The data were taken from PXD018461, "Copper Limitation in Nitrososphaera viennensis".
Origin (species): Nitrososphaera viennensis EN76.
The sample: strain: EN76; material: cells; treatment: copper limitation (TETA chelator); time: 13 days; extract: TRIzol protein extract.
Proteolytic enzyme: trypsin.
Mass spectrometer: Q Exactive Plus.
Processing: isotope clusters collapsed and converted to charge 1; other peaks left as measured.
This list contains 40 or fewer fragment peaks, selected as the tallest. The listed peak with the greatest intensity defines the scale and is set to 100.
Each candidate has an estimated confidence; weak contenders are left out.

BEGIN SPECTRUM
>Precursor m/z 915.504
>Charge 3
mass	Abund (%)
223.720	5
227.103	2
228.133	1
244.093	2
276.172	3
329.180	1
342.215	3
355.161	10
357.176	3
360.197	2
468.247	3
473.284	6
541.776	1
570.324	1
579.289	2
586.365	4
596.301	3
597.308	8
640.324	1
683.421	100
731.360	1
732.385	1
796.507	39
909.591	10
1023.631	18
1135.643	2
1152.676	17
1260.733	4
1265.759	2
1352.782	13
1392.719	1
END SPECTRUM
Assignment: FKGYTPEQLQSLSIENLLPLLNAR [99%]
Modified residues: none; Formula: C125H202N32O37; Monoisotopic mass: 2743.4909 Da; Cleavages seen: 13 of 23; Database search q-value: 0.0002; Source protein: Small ribosomal subunit protein uS19 (rps19p, A0A060HH67); Location: 7-30; Taxon: Nitrososphaera viennensis; Measured neutral mass: 2743.490 Da; Residues the ladder does not order: F1-K2, G3-T5, P6-S11, N22-R24
Peak identities: 360.197 [y_3], 473.284 [y_4], 586.365 [y_5], 683.421 [y_6], 342.215 [y_6²⁺], 796.507 [y_7], 909.591 [y_8], 1023.631 [y_9], 1152.676 [y_10], 1265.759 [y_11], 1352.782 [y_12], 276.172 [b_2], 597.308 [b_5], 640.324 [b_11²⁺], 1392.719 [b_12], 1135.643 [y_10-NH3], 579.289 [b_5-H2O], 227.103 [internal PE], 228.133 [internal NL], 244.093 [internal EN], 355.161 [internal PEQ], 357.176 [internal IEN], 468.247 [internal PEQL], 596.301 [internal PEQLQ]